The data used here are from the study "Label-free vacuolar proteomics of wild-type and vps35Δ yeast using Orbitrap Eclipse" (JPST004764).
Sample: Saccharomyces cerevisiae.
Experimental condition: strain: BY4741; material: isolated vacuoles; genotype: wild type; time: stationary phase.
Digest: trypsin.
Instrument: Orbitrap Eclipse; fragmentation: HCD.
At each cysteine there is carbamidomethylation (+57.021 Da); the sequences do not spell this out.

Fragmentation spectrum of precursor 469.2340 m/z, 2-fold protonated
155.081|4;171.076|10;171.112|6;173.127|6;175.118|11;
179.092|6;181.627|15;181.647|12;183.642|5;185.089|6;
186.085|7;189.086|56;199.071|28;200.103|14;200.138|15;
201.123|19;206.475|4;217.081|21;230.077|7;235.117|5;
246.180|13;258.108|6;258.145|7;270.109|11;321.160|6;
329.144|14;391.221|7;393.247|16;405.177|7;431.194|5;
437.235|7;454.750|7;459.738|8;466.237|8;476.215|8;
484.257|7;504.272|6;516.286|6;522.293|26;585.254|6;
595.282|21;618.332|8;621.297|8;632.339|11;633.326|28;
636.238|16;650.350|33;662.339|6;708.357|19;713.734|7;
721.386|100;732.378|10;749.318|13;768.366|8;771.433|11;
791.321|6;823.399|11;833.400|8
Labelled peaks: 721.386: y6, 189.086: a2, 650.350: y5, 199.071: b2-H2O, 633.326: y5-NH3, 522.293: y4, 217.081: b2, 393.247: y3, 200.103: internal-AQ, 329.144: internal-AQE, 246.180: y2, 632.339: y5-H2O, 270.109: b3-H2O, 476.215: internal-AQEF, 405.177: internal-QEF, 258.108: internal-QE
Peptide call: DTAQEFVK
ID confidence: 0.99
Mass error: -1.9 ppm | Share of listed intensity explained: 51% | Bonds covered: 5 of 7 | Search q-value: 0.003 | From protein: Tricalbin-3 (TCB3, Q03640) | Precursor neutral mass: 936.453 Da | Order not fixed by the main ion series: D1-T2, V7-K8